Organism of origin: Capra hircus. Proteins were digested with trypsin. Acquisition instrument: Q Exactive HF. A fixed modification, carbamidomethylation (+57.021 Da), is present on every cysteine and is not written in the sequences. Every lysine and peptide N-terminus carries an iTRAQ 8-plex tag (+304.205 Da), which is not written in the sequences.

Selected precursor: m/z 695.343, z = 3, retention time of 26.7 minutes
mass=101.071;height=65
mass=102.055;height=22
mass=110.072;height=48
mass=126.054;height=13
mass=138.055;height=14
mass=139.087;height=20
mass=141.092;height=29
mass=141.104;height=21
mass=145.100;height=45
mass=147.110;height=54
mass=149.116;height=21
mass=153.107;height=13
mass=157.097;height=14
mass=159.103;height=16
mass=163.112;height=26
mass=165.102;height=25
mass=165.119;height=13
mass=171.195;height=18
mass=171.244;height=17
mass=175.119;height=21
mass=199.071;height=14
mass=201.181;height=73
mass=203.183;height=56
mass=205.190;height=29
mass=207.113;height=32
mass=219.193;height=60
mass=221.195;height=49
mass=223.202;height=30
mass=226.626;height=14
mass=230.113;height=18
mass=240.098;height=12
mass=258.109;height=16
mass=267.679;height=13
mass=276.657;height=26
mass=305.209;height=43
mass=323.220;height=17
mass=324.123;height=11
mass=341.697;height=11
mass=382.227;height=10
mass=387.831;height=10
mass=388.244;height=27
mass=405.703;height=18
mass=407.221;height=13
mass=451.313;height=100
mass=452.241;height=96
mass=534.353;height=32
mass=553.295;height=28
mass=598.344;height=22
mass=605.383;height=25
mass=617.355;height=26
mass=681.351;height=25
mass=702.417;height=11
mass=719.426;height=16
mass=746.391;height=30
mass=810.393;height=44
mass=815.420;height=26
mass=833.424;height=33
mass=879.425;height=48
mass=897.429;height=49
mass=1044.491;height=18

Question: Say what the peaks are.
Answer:
101.07: imm(Q)
102.06: imm(E)
305.21: tag ion
451.31: y(1)
452.24: b(1)
534.35: y(2)-CH4SO
553.30: b(2)
598.34: y(2)
617.36: b(3)-CH4SO
681.35: b(3)
746.39: b(4)-CH4SO
810.39: b(4)
833.42: b(5)-CH4SO
879.43: b(5)-H2O
897.43: b(5)
1044.49: b(6)

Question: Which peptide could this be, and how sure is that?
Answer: M(+15.99)TQESFQENAM(+15.99)K - almost certain, 99%

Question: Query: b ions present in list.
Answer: b1, b2, b3, b4, b5 and b6.

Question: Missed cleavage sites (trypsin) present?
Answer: Missed cleavages: none.

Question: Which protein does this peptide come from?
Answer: SUN domain-containing protein (A0A8C2SH25), residues 479 to 490 (other genes whose proteins hold it: 2).